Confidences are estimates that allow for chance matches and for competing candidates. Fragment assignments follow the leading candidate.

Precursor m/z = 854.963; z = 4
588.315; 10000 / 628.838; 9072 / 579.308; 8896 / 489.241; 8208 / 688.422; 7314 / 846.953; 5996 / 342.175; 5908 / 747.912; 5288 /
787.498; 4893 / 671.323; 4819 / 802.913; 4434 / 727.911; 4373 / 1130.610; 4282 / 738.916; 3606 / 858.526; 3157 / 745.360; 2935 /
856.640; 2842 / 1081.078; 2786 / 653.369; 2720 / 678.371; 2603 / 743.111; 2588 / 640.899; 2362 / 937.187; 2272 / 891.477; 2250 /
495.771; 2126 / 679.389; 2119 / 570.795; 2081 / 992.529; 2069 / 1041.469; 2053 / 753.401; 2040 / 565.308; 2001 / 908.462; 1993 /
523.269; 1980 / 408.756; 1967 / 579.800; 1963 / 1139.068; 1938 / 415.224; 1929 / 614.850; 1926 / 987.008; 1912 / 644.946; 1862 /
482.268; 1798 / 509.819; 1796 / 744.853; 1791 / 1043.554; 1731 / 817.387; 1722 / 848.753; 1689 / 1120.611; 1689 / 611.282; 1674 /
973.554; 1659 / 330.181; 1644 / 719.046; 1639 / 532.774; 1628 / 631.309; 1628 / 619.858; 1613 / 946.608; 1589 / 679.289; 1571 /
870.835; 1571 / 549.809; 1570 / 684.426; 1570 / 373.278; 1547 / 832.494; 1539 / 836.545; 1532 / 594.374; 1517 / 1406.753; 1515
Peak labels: 588.315 b6-H2O, 628.838 b11²⁺, 579.308 b10²⁺, 671.323 y12²⁺, 727.911 b13²⁺, 1130.610 y20²⁺, 745.360 y13²⁺ isotope, 1081.078 y19²⁺, 678.371 b12²⁺, 570.795 b10-NH3²⁺, 753.401 b7, 908.462 y16²⁺, 744.853 y13²⁺
Assignment: NILGHAFYQLVVVFTLLFAGEKFFDIDSGR (90%)
Monoisotopic mass: 3415.7969 Da
Bonds covered: 8 of 29
Source protein: Plasma membrane calcium-transporting ATPase 1 (Atp2b1, P11505)
Protein positions: 931-960
Order not shown by the fragments: N1-F7, Y8-L10, T15-L17, A19-R30

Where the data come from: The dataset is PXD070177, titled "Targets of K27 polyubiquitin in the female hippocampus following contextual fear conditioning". Sampled organism(s): Rattus norvegicus. Recorded for this sample: strain: Sprague-Dawley; material: dorsal hippocampus CA1; extract: K27 polyubiquitin immunoprecipitation; sex: female. Enzyme: trypsin. Acquired on Bruker Daltonics timsTOF series.